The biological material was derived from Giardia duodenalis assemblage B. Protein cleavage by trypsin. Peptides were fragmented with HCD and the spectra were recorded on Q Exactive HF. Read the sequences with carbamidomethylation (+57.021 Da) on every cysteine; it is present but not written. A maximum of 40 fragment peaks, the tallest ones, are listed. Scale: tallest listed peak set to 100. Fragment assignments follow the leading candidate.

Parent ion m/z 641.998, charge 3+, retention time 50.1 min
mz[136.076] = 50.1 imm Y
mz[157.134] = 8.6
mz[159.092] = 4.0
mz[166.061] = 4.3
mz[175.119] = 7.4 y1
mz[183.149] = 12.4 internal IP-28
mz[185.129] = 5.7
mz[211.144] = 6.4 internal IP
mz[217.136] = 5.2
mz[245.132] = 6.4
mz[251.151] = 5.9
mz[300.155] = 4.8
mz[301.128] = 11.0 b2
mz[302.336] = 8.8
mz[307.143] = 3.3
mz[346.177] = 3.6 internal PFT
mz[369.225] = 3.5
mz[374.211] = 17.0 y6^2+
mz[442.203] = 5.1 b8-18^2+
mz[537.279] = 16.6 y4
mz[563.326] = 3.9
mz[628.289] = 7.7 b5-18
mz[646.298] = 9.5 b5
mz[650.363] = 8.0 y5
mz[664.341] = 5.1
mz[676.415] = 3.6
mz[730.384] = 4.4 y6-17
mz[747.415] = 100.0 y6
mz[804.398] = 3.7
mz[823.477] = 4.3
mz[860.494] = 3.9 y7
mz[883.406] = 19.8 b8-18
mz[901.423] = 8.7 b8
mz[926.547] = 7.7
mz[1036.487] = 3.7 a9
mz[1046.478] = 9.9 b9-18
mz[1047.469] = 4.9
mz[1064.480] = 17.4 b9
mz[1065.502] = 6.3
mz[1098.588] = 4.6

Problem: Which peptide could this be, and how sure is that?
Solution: YHPFTPASYIPLFQSR (confidence 0.99)

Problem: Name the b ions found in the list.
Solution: b2, b5, b8 and b9.

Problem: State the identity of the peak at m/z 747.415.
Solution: m/z 747.415 is due to y6, that is, the last 6 residues (PLFQSR), charge 1+.